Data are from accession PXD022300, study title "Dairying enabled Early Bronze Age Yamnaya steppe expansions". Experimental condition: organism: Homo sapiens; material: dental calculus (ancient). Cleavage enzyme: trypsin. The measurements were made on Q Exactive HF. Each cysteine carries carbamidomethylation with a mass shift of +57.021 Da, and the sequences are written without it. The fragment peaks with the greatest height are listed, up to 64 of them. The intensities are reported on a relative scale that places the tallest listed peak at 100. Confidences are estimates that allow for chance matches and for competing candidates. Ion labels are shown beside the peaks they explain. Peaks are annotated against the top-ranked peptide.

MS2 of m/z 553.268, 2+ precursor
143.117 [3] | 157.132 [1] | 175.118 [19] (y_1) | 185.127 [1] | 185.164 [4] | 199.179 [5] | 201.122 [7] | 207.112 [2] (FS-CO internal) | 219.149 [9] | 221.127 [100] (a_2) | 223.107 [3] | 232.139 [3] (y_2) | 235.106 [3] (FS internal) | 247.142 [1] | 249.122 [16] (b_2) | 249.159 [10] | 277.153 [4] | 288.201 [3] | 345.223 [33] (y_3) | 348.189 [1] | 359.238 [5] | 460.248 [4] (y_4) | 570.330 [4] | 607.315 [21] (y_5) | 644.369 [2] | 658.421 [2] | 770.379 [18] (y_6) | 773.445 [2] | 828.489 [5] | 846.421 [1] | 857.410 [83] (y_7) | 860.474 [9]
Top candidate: TFSYFDLGR
Confidence: very high
Not ruled out: none
PTMs: none
Calculated mass: 1104.5240 Da
Backbone bonds with an ion: 7 of 8
Measured neutral mass: 1104.521 Da
Residues the ladder does not order: T1-F2